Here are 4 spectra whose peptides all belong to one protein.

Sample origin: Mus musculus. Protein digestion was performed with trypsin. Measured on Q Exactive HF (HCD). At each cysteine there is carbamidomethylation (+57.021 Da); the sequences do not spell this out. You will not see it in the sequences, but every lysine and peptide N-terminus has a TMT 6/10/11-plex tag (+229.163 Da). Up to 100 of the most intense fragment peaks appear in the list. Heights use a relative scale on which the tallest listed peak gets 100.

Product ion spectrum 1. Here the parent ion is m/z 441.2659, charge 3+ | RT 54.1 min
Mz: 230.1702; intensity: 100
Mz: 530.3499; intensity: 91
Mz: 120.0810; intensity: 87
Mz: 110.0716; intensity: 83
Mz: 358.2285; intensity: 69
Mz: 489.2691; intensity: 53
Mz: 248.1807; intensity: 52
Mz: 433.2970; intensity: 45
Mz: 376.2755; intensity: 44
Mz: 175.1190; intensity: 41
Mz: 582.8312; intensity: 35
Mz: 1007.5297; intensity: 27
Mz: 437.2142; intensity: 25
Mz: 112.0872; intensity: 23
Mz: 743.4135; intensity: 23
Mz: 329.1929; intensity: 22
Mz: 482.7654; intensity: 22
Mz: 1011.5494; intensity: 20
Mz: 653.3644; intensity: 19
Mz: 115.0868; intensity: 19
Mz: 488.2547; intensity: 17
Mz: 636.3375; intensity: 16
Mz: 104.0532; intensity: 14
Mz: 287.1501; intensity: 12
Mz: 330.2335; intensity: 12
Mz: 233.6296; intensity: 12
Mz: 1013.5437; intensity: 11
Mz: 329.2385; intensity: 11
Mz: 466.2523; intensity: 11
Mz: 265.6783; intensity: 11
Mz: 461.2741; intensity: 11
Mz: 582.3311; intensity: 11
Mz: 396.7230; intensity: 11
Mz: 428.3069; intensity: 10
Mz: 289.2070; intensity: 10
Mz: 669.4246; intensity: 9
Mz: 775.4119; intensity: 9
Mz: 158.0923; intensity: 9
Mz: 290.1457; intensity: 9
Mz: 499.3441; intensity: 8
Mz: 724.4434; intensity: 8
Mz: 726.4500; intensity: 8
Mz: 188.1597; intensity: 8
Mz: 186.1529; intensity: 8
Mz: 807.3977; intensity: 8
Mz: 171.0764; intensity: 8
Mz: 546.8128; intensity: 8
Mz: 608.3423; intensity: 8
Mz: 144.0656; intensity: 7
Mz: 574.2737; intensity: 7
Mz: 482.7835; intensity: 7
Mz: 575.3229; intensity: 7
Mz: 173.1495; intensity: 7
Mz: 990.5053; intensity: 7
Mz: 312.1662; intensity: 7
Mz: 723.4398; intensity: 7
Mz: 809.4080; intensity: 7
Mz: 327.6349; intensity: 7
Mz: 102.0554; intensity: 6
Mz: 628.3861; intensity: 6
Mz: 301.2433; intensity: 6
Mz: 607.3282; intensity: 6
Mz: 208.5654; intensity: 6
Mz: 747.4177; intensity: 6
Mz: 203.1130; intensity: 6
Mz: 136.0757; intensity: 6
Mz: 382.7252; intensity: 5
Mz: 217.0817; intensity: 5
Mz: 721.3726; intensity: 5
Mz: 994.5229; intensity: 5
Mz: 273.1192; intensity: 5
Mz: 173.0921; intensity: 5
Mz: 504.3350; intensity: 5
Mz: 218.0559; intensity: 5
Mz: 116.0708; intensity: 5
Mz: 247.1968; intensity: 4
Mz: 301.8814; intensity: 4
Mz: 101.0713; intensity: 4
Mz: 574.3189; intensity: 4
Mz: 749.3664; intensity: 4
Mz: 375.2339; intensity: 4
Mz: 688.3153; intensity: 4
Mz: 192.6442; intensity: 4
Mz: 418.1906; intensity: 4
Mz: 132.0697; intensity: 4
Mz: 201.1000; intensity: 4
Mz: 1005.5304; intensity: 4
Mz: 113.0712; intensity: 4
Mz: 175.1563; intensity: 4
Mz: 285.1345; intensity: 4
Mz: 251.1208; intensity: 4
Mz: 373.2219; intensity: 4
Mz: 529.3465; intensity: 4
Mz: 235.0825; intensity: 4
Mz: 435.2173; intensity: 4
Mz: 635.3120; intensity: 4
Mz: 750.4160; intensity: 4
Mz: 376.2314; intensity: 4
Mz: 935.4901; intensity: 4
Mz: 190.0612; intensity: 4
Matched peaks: y1 +K 376.2755; y2 +G 433.2970; y3 +P 530.3499; y3++ 265.6783; y6++ +MFR 482.7835; b1 +Q 358.2285; b2 +M 489.2691; b3 +F 636.3375; b4++ +R 396.7230; y4-NH3 669.4246; b4-NH3 775.4119; a1 330.2335; a2 461.2741; a3 608.3423; int. MFR 435.2173; immonium Q 101.0713; immonium M 104.0532; immonium R-NH3 112.0872; immonium F 120.0810; tag ion 230.1702
Top hit: QMFRPGK (confident)

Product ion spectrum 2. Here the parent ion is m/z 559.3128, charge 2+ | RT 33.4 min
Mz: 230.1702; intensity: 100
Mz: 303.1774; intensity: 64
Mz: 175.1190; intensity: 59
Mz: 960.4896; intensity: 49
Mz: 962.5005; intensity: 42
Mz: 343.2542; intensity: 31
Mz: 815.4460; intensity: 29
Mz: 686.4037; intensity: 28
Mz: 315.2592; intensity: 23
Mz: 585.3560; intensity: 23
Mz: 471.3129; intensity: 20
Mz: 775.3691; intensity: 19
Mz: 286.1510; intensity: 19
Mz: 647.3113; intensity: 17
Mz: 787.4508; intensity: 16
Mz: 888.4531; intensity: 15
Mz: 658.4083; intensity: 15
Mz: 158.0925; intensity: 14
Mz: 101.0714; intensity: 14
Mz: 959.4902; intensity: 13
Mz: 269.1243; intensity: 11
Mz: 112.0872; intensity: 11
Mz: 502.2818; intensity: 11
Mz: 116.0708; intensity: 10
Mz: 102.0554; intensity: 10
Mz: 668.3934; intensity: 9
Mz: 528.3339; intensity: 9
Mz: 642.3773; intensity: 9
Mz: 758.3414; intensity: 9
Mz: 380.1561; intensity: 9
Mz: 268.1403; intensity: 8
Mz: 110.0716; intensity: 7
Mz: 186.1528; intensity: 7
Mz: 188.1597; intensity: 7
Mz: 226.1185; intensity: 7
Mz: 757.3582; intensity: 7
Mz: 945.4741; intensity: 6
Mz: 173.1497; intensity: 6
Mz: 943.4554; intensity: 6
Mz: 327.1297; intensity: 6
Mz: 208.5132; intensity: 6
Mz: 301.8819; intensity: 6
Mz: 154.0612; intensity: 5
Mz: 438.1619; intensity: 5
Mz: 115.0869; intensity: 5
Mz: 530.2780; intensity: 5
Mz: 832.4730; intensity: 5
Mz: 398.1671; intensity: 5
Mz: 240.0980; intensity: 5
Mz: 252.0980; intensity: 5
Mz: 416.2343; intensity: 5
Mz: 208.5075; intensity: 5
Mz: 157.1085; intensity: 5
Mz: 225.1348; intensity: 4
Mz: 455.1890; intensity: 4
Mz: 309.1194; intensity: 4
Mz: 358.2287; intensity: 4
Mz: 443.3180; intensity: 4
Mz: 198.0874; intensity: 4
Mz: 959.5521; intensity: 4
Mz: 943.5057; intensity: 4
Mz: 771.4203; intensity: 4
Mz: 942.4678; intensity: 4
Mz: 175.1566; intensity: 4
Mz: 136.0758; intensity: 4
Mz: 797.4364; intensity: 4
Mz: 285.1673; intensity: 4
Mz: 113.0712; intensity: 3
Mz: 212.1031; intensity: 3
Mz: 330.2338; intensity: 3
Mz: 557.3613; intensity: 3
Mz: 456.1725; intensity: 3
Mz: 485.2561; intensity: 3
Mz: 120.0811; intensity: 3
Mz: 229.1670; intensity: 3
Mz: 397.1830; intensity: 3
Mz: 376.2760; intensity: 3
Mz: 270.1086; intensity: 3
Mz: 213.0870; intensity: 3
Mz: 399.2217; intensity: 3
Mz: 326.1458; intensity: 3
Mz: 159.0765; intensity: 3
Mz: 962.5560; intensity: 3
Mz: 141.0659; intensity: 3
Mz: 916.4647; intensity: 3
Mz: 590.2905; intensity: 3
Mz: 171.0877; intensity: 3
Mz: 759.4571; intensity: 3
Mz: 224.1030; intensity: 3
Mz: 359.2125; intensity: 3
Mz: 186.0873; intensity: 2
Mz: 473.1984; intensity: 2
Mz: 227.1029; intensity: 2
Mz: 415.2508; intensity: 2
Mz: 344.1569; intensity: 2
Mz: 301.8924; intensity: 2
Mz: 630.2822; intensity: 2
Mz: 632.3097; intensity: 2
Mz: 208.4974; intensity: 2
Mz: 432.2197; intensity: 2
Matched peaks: y1 +R 175.1190; y2 +Q 303.1774; y3 +E 432.2197; y5 +GT 590.2905; y6 +G 647.3113; y7 +Q 775.3691; b1 +L 343.2542; b2 +Q 471.3129; b3 +G 528.3339; b4 +G 585.3560; b5 +T 686.4037; b6 +E 815.4460; b7 +Q 943.5057; y1-H2O 157.1085; y1-NH3 158.0925; y2-H2O 285.1673; y2-NH3 286.1510; y6-NH3 630.2822; y7-H2O 757.3582; y7-NH3 758.3414; b5-H2O 668.3934; b6-H2O 797.4364; a1 315.2592; a2 443.3180; a4 557.3613; a5 658.4083; a6 787.4508; int. GT-H2O 141.0659; int. GT 159.0765; int. QG 186.0873; int. QGGT 344.1569; immonium Q 101.0714; immonium E 102.0554; immonium R-NH3 112.0872; tag ion 230.1702
Top hit: LQGGTEQR (confident)

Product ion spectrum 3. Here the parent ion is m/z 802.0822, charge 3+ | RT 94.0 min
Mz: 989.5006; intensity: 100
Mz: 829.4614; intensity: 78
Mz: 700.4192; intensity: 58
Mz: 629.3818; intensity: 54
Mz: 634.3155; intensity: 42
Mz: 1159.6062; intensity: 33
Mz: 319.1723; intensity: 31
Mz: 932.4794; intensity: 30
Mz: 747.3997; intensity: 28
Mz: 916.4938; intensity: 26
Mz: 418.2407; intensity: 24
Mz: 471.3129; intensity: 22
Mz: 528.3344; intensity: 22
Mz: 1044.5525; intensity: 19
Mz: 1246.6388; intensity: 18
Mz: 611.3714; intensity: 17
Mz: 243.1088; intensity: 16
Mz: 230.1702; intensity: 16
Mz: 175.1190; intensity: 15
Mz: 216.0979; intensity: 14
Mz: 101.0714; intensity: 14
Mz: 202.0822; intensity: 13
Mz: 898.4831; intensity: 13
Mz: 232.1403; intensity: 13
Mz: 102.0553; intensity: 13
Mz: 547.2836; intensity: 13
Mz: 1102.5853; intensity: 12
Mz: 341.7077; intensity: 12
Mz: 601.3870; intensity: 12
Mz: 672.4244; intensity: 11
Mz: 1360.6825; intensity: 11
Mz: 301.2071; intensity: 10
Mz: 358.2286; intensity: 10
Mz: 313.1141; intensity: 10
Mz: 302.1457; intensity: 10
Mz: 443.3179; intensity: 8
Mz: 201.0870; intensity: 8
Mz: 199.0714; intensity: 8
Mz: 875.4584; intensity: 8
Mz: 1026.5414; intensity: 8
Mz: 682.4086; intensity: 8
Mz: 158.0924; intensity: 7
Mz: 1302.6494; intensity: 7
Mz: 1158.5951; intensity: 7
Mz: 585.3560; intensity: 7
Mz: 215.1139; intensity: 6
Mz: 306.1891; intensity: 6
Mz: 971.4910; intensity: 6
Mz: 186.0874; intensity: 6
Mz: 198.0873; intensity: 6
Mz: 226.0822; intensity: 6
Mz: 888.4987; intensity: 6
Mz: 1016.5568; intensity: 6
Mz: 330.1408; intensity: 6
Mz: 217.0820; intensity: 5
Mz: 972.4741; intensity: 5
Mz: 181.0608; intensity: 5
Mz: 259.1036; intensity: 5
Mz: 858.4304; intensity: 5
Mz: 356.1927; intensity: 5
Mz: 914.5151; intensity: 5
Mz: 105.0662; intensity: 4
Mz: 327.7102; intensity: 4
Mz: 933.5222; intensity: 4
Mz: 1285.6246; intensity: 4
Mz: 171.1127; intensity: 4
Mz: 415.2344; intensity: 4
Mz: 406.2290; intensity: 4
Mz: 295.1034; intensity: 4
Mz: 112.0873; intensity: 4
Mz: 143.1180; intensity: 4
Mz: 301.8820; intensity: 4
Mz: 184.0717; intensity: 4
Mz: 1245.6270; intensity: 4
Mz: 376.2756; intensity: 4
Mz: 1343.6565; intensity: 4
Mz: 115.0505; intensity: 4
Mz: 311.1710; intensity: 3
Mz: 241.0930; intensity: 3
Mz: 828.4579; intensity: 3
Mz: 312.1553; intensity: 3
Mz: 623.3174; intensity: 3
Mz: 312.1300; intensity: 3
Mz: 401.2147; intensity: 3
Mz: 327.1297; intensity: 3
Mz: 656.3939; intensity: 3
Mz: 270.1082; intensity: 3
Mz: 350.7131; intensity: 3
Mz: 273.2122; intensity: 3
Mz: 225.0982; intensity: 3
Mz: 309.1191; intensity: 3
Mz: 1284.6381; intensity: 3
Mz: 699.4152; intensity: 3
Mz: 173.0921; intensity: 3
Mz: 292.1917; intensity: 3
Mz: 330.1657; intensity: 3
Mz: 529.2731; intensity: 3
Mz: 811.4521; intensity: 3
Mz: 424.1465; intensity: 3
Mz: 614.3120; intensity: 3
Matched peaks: y1 +R 175.1190; y2 +G 232.1403; y3 +S 319.1723; y4 +V 418.2407; y5 +E 547.2836; y6 +S 634.3155; y7 +L 747.3997; y8 +Q 875.4584; y9 +G 932.4794; y10 +G 989.5006; y11 +L 1102.5853; y12 +G 1159.6062; y13 +S 1246.6388; y14 +N 1360.6825; b1 +A 301.2071; b2 +G 358.2286; b3 +L 471.3129; b4 +G 528.3344; b5 +T 629.3818; b6 +A 700.4192; b7 +E 829.4614; b8 +S 916.4938; b9 +Q 1044.5525; b10 +N 1158.5951; b11 +S 1245.6270; b12 +G 1302.6494; y1-NH3 158.0924; y2-NH3 215.1139; y3-NH3 302.1457; y4-NH3 401.2147; y5-H2O 529.2731; y8-NH3 858.4304; y10-H2O 971.4910; y10-NH3 972.4741; y14-NH3 1343.6565; b5-H2O 611.3714; b6-H2O 682.4086; b7-H2O 811.4521; b8-H2O 898.4831; b9-H2O 1026.5414; b12-H2O 1284.6381; b12-NH3 1285.6246; a1 273.2122; a3 443.3179; a5 601.3870; a6 672.4244; a8 888.4987; a9 1016.5568; int. GG 115.0505; int. GL-CO 143.1180; int. GL 171.1127; int. TA 173.0921; int. NS-H2O 184.0717; int. GQ 186.0874; int. SQ-H2O 198.0873; int. ES-H2O 199.0714; int. AE 201.0870; int. NS 202.0822; int. SQ 216.0979; int. ES 217.0820; int. NSG-H2O 241.0930; int. QN 243.1088; int. NSG 259.1036; int. SQN-H2O 312.1300; int. LSE-H2O 312.1553; int. SQN 330.1408; int. LSE 330.1657; int. LGGQ 356.1927; immonium Q 101.0714; immonium E 102.0553; immonium R-NH3 112.0873; tag ion 230.1702
Top hit: AGLGTAESQNSGLGGQLSEVSGR (confident)

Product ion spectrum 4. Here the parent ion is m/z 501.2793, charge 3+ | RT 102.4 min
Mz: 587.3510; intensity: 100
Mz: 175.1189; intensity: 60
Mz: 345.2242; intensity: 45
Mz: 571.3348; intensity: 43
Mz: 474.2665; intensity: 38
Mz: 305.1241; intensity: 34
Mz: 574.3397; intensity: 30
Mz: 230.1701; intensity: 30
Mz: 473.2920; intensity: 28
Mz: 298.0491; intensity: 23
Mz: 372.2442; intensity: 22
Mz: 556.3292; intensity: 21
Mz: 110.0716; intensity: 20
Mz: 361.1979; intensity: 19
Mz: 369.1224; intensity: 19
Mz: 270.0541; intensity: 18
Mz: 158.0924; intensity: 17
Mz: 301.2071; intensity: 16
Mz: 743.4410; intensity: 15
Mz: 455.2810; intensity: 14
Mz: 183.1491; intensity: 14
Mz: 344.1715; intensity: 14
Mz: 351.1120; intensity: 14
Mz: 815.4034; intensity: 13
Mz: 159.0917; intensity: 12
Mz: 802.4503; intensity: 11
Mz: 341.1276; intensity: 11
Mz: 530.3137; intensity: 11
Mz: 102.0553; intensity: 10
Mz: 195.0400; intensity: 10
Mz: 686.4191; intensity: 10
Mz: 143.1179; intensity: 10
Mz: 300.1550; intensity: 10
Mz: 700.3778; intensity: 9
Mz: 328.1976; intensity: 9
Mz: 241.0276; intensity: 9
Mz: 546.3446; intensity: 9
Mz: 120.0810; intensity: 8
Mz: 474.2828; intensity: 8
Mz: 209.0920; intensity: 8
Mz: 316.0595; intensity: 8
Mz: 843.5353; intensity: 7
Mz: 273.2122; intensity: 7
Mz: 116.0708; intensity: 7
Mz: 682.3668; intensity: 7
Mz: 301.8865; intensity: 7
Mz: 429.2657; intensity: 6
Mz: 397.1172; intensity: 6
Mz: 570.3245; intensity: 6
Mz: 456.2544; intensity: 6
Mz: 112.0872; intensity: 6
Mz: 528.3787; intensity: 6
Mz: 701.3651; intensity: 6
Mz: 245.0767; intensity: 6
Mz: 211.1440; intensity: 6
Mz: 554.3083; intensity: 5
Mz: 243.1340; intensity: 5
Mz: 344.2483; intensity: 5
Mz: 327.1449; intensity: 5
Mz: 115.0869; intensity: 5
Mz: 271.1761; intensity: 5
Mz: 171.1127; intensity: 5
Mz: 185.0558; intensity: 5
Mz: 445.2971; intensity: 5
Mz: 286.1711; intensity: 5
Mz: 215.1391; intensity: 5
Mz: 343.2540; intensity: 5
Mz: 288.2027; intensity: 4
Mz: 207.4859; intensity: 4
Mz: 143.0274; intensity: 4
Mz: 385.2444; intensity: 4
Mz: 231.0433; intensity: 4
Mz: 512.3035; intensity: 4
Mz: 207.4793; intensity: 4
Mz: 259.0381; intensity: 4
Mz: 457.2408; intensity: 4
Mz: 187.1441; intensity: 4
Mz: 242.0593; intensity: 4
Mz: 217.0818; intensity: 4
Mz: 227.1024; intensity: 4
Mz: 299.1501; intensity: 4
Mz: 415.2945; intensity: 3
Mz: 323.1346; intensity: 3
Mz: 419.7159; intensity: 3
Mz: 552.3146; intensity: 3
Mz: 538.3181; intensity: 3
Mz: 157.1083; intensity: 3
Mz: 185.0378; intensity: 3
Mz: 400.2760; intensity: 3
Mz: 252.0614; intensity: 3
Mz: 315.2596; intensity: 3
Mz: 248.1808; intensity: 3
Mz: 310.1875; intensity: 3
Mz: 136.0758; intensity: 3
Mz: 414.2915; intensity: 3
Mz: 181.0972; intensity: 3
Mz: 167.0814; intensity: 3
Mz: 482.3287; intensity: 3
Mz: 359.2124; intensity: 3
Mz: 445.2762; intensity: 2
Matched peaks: y1 +R 175.1189; y2 +W 361.1979; y3 +I 474.2828; y4 +P 571.3348; y4++ 286.1711; y5 +E 700.3778; y6 +D 815.4034; b1 +A 301.2071; b2 +A 372.2442; b3 +T 473.2920; b4 +T 574.3397; b6 +LD 802.4503; y1-H2O 157.1083; y1-NH3 158.0924; y2-NH3 344.1715; y4-NH3 554.3083; y5-H2O 682.3668; b3-H2O 455.2810; b4-H2O 556.3292; a1 273.2122; a2 344.2483; a3 445.2971; a4 546.3446; immonium E 102.0553; immonium R-NH3 112.0872; immonium W 159.0917; tag ion 230.1701
Top hit: AATTLDEPIWR (confident)

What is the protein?
Synaptopodin 2-like protein (Synpo2l, Q8BWB1).

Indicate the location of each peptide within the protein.
LQGGTEQR (21-28), AGLGTAESQNSGLGGQLSEVSGR (361-383), QMFRPGK (632-638), AATTLDEPIWR (910-920).

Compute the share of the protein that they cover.
The sequence coverage is 49 of 975 residues, equal to 5%.